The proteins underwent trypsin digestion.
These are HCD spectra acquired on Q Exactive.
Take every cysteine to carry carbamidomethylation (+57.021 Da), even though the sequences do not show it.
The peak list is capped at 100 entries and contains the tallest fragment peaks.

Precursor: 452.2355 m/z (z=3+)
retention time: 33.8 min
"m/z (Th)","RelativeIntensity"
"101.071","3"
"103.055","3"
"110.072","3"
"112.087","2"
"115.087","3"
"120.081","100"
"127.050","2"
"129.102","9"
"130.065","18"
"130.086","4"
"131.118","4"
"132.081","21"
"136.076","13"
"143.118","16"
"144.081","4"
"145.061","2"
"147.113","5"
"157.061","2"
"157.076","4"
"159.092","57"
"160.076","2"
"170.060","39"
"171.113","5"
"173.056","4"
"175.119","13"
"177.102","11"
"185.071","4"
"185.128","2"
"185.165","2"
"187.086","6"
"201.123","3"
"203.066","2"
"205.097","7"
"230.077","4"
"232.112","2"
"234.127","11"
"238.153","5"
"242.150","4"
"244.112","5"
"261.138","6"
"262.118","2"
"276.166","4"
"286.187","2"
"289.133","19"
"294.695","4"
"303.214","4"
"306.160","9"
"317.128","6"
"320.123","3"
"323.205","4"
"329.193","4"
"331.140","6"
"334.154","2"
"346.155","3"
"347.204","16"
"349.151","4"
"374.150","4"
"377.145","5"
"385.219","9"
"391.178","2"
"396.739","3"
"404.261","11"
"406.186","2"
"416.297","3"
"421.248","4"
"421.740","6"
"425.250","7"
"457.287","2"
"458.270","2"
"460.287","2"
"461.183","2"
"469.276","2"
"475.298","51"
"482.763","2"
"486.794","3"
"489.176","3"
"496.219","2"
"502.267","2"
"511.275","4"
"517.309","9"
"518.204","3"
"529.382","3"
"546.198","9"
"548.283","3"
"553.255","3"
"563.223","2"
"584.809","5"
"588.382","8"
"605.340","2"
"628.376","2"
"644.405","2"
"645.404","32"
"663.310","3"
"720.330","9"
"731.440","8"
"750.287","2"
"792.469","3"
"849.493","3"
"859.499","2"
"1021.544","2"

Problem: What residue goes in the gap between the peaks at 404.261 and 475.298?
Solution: Gap of 71.037 observed, consistent with residue mass 71.037 for alanine (A).

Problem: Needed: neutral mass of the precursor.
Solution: The m/z less the proton mass (1.00728), all multiplied by 3, is 1353.685 Da.

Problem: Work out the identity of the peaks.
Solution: 112.087 (imm. R-NH3); 120.081 (imm. F); 129.102 (y1-H2O); 130.086 (y1-NH3); 143.118 (int(GI-CO)); 145.061 (int(GD-CO)); 147.113 (y1); 159.092 (imm. W); 171.113 (int(GI)); 173.056 (int(GD)); 177.102 (int(FG-CO)); 185.128 (int(IA)); 205.097 (int(FG)); 230.077 (int(GDG)); 238.153 (y4 2+); 242.150 (int(GIA)); 262.118 (int(GFG)); 286.187 (y2-NH3); 294.695 (y5 2+); 303.214 (y2); 306.160 (a2); 320.123 (int(FGD)); 323.205 (y6 2+); 329.193 (int(ATR)); 334.154 (b2); 377.145 (int(FGDG)); 391.178 (b3); 396.739 (y7 2+); 404.261 (y3); 425.250 (y8 2+); 457.287 (y4-H2O); 458.270 (y4-NH3); 475.298 (y4); 482.763 (y9 2+); 502.267 (y10-H2O 2+); 511.275 (y10 2+); 563.223 (b5); 584.809 (y11 2+); 588.382 (y5); 628.376 (y6-NH3); 645.404 (y6); 792.469 (y7); 849.493 (y8); 1021.544 (y10)

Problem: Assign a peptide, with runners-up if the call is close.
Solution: {"WFGDGFGIATRK": "very high, 99%"}
Likely interfering peptide: RLDYDGIIQSDILKR, 4+, precursor 452.00. Ions: 175.119 (y1); 385.219 (b3); 416.297 (y3); 529.382 (y4); 548.283 (b4); 644.405 (y5); 663.310 (b5); 720.330 (b6); 731.440 (y6); 859.499 (y7)